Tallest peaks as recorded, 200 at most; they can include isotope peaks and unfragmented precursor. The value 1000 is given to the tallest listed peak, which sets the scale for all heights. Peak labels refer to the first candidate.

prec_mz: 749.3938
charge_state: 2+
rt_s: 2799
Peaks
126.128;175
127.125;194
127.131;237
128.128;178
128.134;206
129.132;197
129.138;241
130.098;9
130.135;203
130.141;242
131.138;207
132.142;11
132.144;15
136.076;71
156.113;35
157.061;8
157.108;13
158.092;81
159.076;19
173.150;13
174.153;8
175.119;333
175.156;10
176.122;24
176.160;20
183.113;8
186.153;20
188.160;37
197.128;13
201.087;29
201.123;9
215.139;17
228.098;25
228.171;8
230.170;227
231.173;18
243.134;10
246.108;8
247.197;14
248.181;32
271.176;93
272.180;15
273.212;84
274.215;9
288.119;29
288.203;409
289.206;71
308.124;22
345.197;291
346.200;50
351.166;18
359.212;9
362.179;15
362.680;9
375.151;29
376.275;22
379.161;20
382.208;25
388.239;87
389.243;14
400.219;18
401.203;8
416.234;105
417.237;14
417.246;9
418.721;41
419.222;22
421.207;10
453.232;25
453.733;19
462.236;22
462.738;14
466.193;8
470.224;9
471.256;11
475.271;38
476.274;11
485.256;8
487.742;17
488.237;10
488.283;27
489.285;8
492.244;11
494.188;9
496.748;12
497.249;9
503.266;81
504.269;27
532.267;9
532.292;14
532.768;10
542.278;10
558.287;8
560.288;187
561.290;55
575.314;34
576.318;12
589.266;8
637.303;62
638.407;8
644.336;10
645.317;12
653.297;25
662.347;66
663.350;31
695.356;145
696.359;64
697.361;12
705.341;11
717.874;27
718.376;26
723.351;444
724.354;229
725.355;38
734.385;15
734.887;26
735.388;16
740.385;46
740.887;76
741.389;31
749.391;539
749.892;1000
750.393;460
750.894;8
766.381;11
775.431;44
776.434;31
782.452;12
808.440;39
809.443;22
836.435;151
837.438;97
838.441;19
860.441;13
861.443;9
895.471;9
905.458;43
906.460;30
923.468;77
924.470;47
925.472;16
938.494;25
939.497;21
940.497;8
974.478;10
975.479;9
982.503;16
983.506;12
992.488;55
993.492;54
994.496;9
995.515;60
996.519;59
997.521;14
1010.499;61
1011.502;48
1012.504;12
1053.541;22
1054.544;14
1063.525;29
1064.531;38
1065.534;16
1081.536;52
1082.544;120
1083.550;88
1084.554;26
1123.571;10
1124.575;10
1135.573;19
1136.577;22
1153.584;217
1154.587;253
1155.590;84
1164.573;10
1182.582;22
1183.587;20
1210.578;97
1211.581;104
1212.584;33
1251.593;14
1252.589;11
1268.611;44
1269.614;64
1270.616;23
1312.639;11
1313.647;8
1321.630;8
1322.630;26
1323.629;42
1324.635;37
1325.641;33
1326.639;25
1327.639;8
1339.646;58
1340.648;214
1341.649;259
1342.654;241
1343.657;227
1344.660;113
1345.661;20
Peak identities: 175.119 y1 +R, 288.203 y2 +L, 417.246 y3 +E, 488.283 y4 +A, 575.314 y5 +S, 662.347 y6 +S, 775.431 y7 +I, 938.494 y8 +Y, 995.515 y9 +G, 1082.544 y10 +S, 1153.584 y11 +A, 345.197 b1 +(tmt)-D, 416.234 b2 +A, 503.266 b3 +S, 560.288 b4 +G, 723.351 b5 +Y, 836.435 b6 +I, 923.468 b7 +S, 1010.499 b8 +S, 1081.536 b9 +A, 1210.578 b10 +E, 157.108 y1-H2O, 158.092 y1-NH3, 271.176 y2-NH3, 400.219 y3-NH3, 471.256 y4-NH3, 558.287 y5-NH3, 644.336 y6-H2O, 645.317 y6-NH3, 1064.531 y10-H2O, 532.768 y10-H2O++, 1135.573 y11-H2O, 485.256 b3-H2O, 542.278 b4-H2O, 705.341 b5-H2O, 905.458 b7-H2O, 992.488 b8-H2O, 1063.525 b9-H2O, 388.239 a2, 475.271 a3, 532.292 a4, 695.356 a5, 808.440 a6, 895.471 a7, 982.503 a8, 1053.541 a9, 1182.582 a10, 740.385 parent-H2O++, 749.391 parent++, 159.076 internal AS, 183.113 internal IS-H2O, 201.087 internal AE, 201.123 internal IS, 215.139 internal EL-CO, 228.098 internal SSA-H2O, 243.134 internal EL, 246.108 internal SSA, 288.119 internal SAE, 308.124 internal SGY, 375.151 internal SSAE, 379.161 internal ASGY, 401.203 internal SAEL, 421.207 internal SGYI, 136.076 Imm-Y, 230.170 tag ion, 126.128 reporter, 127.125 reporter, 127.131 reporter, 128.128 reporter, 128.134 reporter, 129.132 reporter, 129.138 reporter, 130.135 reporter, 130.141 reporter, 131.138 reporter, 132.142 reporter isotope, 176.122 y1 isotope, 231.173 tag ion isotope, 272.180 y2-NH3 isotope, 289.206 y2 isotope, 346.200 b1 isotope, 389.243 a2 isotope, 417.237 b2 isotope, 476.274 a3 isotope, 489.285 y4 isotope, 504.269 b3 isotope, 561.290 b4 isotope, 576.318 y5 isotope, 663.350 y6 isotope, 696.359 a5 isotope, 697.361 a5 2nd isotope, 724.354 b5 isotope, 725.355 b5 2nd isotope, 740.887 parent-H2O++ isotope, 741.389 parent-H2O++ 2nd isotope, 776.434 y7 isotope, 809.443 a6 isotope, 837.438 b6 isotope, 838.441 b6 2nd isotope, 906.460 b7-H2O isotope, 924.470 b7 isotope, 925.472 b7 2nd isotope, 939.497 y8 isotope, 940.497 y8 2nd isotope, 983.506 a8 isotope, 993.492 b8-H2O isotope, 994.496 b8-H2O 2nd isotope, 996.519 y9 isotope, 997.521 y9 2nd isotope, 1011.502 b8 isotope, 1012.504 b8 2nd isotope, 1054.544 a9 isotope, 1065.534 y10-H2O isotope, 1083.550 y10 isotope, 1084.554 y10 2nd isotope, 1136.577 y11-H2O isotope, 1154.587 y11 isotope, 1155.590 y11 2nd isotope, 1183.587 a10 isotope, 1211.581 b10 isotope, 1212.584 b10 2nd isotope
Proposed sequence: (tmt)-DASGYISSAELR
Posterior probability: 99%
Not ruled out: nothing close
Mods: a TMT 6/10/11-plex tag on the N-terminus
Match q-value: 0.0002
Protein: Myosin-2 essential light chain (Mlc-c, P54357)
Location: 95-106
Precursor neutral mass: 1496.773 Da
Stretches of unproven order: none

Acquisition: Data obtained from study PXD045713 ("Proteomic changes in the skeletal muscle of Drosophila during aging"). The origin of the sample is Drosophila melanogaster. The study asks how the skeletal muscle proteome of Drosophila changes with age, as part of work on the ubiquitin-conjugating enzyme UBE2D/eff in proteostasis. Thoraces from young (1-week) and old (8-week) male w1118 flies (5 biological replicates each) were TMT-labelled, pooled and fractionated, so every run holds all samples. Digested with trypsin. Spectra from Orbitrap Fusion, fragmentation method HCD.